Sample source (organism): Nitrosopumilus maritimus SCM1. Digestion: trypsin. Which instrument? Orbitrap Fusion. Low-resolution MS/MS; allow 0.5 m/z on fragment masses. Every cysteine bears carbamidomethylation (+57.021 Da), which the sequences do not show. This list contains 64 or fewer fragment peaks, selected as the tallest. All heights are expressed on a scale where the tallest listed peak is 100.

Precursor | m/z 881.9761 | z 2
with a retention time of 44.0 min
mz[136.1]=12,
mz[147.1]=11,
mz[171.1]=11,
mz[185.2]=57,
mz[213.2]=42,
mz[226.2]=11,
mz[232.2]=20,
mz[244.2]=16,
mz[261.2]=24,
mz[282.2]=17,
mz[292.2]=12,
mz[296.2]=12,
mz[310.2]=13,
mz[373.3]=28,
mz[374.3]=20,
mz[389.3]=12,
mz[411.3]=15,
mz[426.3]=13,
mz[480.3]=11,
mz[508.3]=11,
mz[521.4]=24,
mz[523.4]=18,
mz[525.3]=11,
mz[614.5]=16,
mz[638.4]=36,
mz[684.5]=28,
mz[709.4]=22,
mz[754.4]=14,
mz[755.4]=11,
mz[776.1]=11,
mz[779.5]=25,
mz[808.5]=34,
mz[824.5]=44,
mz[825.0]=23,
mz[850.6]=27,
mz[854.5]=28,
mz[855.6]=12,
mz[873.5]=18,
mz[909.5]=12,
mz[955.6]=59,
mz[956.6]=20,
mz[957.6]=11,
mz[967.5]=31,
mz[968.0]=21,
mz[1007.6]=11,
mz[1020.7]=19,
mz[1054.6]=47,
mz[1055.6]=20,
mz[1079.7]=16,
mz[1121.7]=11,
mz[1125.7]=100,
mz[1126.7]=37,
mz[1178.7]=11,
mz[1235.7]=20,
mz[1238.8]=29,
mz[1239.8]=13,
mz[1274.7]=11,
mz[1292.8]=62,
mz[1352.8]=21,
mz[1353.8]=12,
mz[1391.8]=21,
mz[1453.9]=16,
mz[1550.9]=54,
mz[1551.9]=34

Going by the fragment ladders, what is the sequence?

For the precursor at m/z 881.9761 in charge state 2+, the neutral mass is 1761.938 Da.

y series, C-terminal residue first, counted from water plus a proton (19.018):
y1 147.1: +128.1 = K/Q
y2 261.2: +114.1 = N
y3 374.3: +113.1 = L/I
y4 521.4: +147.1 = F
y5 684.5: +163.1 = Y
y7 854.5: +170.0 = a gap, perhaps A + V, or G + L/I
y8 955.6: +101.1 = T
y9 1054.6: +99.0 = V
y10 1125.7: +71.1 = A
y11 1238.8: +113.1 = L/I
y12 1352.8: +114.0 = N
y13 1453.9: +101.1 = T
y14 1550.9: +97.0 = P
MH+ minus the last y ion: 212.0 = a gap, perhaps D + P, or L/I + V

From a start of one proton (1.007), the b ions read from the N-terminal end:
b2 213.2: +212.2 = a gap, perhaps D + P, or L/I + V
b3 310.2: +97.0 = P
b4 411.3: +101.1 = T
b5 525.3: +114.0 = N
b6 638.4: +113.1 = L/I
b7 709.4: +71.0 = A
b8 808.5: +99.1 = V
b9 909.5: +101.0 = T
b11 1079.7: +170.2 = a gap, perhaps A + V, or G + L/I

Result: [gap 212.2]PTNLAVT[gap 170.2]YFLN(K/Q), incomplete where a mass is shown. L stands for leucine or isoleucine, which have the same mass.

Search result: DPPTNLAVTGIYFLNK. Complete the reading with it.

Gap 212.2 -> DP (212.080)
Gap 170.2 -> GI (170.106)
Total: 1761.930 Da calculated, 1761.938 Da from the precursor.

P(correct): 0.99
Annotated peaks: 1125.7 -> y10 | 955.6 -> y8 | 185.2 -> a2 | 1550.9 -> y14 | 1054.6 -> y9 | 824.5 -> y15^2+ | 213.2 -> b2 | 1126.7 -> y10 iso1 | 638.4 -> b6 | 1551.9 -> y14 iso1 | 808.5 -> b8 | 1238.8 -> y11 | 854.5 -> y7 | 684.5 -> y5 | 779.5 -> y6-H2O | 521.4 -> y4 | 261.2 -> y2 | 709.4 -> b7 | 1352.8 -> y12 | 374.3 -> y3 | 956.6 -> y8 iso1 | 1055.6 -> y9 iso1 | 282.2 -> a3 | 1453.9 -> y13 | 244.2 -> y2-NH3 | 1079.7 -> b11 | 411.3 -> b4 | 310.2 -> b3 | 1239.8 -> y11 iso1 | 292.2 -> b3-H2O | 855.6 -> y7 iso1 | 1353.8 -> y12 iso1 | 136.1 -> Imm-Y | 909.5 -> b9 | 776.1 -> y14^2+ | 525.3 -> b5 | 508.3 -> b5-NH3 | 147.1 -> y1